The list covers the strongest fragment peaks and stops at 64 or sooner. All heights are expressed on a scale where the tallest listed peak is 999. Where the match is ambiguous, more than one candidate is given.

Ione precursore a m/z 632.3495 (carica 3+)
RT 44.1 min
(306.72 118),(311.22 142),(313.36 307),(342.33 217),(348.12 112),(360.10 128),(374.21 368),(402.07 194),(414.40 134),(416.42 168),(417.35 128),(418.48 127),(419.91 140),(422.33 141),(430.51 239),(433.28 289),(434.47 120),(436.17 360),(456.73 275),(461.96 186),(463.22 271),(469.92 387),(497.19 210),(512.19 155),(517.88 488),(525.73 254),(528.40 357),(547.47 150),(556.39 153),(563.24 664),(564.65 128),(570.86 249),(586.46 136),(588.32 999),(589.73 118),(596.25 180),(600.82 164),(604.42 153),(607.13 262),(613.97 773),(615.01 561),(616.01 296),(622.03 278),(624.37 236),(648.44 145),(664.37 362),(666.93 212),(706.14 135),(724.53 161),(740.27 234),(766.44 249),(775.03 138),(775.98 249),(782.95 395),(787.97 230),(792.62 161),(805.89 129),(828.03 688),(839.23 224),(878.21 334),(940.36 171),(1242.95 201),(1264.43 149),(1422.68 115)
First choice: AKIPTINAMYQTFAGLR (99%)
Error: +6.9 ppm
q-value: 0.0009
Protein match: Iron chelatin ABC transporter, substrate binding protein (fecB, F9UNL3)
Fragment assignments:
(306.72 118) ?,(311.22 142) ?,(313.36 307) b3+,(342.33 217) ?,(348.12 112) ?,(360.10 128) ?,(374.21 368) ?,(402.07 194) ?,(414.40 134) ?,(416.42 168) y4+,(417.35 128) ?,(418.48 127) ?,(419.91 140) ?,(422.33 141) ?,(430.51 239) ?,(433.28 289) ?,(434.47 120) ?,(436.17 360) ?,(456.73 275) ?,(461.96 186) b9-H2O++,(463.22 271) ?,(469.92 387) ?,(497.19 210) ?,(512.19 155) ?,(517.88 488) ?,(525.73 254) ?,(528.40 357) ?,(547.47 150) ?,(556.39 153) ?,(563.24 664) y5+,(564.65 128) ?,(570.86 249) ?,(586.46 136) ?,(588.32 999) ?,(589.73 118) ?,(596.25 180) ?,(600.82 164) ?,(604.42 153) ?,(607.13 262) ?,(613.97 773) ?,(615.01 561) ?,(616.01 296) ?,(622.03 278) ?,(624.37 236) b6+,(648.44 145) ?,(664.37 362) y6+,(666.93 212) b12++,(706.14 135) ?,(724.53 161) ?,(740.27 234) b13++,(766.44 249) ?,(775.03 138) ?,(775.98 249) b14++,(782.95 395) ?,(787.97 230) ?,(792.62 161) ?,(805.89 129) ?,(828.03 688) ?,(839.23 224) ?,(878.21 334) ?,(940.36 171) b9+,(1242.95 201) ?,(1264.43 149) ?,(1422.68 115) ?

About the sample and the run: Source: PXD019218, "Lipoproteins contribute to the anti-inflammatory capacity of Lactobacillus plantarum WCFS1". Sample organism: Lactiplantibacillus plantarum WCFS1. Lactobacillus plantarum WCFS1 wild type and its lgt (prolipoprotein diacylglyceryl transferase) deletion mutant were compared by proteomics of culture supernatant proteins. The aim was to see how loss of lipoprotein acylation changes the secreted proteins, including release of lipoproteins. Recorded for this sample: strain: WCFS1; material: culture supernatant proteins; medium: chemically defined medium; extract: TCA precipitation, SDS-PAGE gel slices; genotype: lgt deletion mutant; fraction: gel slice 5. The proteins had been digested by trypsin. These are CID spectra acquired on LTQ Orbitrap. Low-resolution MS/MS; allow 0.5 m/z on fragment masses.